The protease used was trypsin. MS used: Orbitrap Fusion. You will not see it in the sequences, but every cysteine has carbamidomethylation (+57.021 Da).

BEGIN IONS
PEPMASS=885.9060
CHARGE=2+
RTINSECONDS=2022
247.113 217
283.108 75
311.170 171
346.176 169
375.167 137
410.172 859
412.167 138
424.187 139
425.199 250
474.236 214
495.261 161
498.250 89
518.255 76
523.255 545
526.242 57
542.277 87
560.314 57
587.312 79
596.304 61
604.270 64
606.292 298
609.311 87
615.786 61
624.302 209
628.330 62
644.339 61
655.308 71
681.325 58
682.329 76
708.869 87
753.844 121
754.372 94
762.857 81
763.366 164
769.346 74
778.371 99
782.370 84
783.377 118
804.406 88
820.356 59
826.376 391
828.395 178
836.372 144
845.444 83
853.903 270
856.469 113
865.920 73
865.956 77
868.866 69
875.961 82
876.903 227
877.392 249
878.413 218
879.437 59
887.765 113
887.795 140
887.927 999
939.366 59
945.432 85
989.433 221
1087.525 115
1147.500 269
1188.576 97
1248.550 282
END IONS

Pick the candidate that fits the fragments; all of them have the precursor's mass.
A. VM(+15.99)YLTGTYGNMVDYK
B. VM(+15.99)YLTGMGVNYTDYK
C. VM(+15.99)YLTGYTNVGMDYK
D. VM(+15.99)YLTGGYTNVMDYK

VM(+15.99)YLTGTYGNMVDYK, option A.

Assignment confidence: very strong, 99%
Annotated peaks: 346.18 b3-CH4SO, 410.17 b3, 424.19 int(M(+15.99)YL), 425.20 y3, 495.26 a4, 523.26 b4, 596.30 a5, 606.29 b5-H2O, 624.30 b5, 655.31 y5, 681.33 b6, 753.84 y13-H2O²⁺, 754.37 a7, 762.86 y13²⁺, 769.35 y6, 782.37 b7, 826.38 y7, 836.37 y14²⁺, 853.90 precursor-CH4SO²⁺, 876.90 precursor-H2O²⁺, 877.39 precursor-NH3²⁺, 945.43 b8, 989.43 y8, 1147.50 y10, 1248.55 y11